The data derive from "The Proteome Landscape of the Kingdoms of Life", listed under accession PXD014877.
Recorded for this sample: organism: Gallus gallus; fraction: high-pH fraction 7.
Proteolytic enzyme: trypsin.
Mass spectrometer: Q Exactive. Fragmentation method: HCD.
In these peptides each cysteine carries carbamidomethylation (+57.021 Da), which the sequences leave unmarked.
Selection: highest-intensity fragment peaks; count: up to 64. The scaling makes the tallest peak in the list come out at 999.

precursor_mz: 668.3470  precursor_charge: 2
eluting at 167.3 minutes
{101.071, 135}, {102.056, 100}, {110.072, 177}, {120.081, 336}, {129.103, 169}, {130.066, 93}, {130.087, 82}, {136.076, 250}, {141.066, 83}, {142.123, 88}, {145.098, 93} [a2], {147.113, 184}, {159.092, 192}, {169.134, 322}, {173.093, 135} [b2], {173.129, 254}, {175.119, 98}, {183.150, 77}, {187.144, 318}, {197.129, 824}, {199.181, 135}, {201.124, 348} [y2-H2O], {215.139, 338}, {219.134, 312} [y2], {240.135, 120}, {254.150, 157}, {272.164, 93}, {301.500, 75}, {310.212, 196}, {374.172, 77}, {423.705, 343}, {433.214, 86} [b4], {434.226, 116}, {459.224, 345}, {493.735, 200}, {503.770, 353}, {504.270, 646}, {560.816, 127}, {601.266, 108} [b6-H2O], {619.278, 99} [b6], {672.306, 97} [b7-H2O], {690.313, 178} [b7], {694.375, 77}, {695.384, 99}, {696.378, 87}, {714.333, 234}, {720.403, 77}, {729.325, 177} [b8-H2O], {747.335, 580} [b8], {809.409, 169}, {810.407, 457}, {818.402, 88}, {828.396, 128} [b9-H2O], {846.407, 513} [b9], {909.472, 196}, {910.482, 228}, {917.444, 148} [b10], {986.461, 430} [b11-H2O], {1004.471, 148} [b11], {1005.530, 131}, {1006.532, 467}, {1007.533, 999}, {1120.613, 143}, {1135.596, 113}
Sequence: TALM(ox)DAAGVASLLS
Probability: 0.99
Alternative assignments: -
Mods: oxidation on M4; Calculated monoisotopic mass: 1334.6752 Da; Precursor mass error: +3.2 ppm; Share of listed intensity explained: 25%; Bonds covered: 9 of 13; Protein: 60 kDa heat shock protein, mitochondrial (HSPD1, Q5ZL72); Residues: 527-540; Protein's organism: Gallus gallus; Precursor neutral mass: 1334.679 Da; Specificity: one end was not made by the enzyme; Residues the ladder does not order: T1-A2, L3-M4, D5-A6, L13-S14